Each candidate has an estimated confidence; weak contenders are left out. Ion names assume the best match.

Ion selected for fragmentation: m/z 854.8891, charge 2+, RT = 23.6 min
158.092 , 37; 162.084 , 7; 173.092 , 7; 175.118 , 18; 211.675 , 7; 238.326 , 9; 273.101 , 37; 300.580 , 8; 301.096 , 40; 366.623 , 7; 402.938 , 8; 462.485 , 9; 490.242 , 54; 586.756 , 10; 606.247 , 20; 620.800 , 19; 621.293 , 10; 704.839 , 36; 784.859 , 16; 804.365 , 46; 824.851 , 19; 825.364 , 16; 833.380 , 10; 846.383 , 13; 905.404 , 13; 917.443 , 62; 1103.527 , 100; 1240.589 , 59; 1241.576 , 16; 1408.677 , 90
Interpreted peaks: 175.118 = y1 +R | 490.242 = y3 +WE | 804.365 = y6 +AQD | 917.443 = y7 +L | 1103.527 = y8 +W | 1240.589 = y9 +H | 620.800 = y9²⁺ | 1408.677 = y11 +PA | 704.839 = y11²⁺ | 784.859 = y12²⁺ +C[Carbamidomethyl] | 301.096 = b2 +[Delta:H(2)C(2)]-NC[Carbamidomethyl] | 606.247 = b5 +PAH | 905.404 = b7 +WL | 158.092 = y1-NH3 | 273.101 = a2 | 846.383 = precursor-NH3²⁺
Top candidate: [Delta:H(2)C(2)]-NC[Carbamidomethyl]PAHWLAQDWER (confidence 85%); alternatively something unlisted (confidence 15%)
Modifications: an acetaldehyde adduct on the N-terminus and carbamidomethylation on C2
Precursor error: +3.5 ppm
Bonds covered: 8 of 12
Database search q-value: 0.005
Species: Mus musculus
Neutral mass: 1707.764 Da

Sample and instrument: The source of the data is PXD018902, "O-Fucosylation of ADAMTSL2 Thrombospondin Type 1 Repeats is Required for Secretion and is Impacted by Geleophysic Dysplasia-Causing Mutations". Taxonomy: Mus musculus. Recorded for this sample: strain: HEK293T (expression host); material: purified recombinant ADAMTSL2-Myc-6xHis protein. enzyme=trypsin. Spectra were recorded on Q Exactive using HCD fragmentation.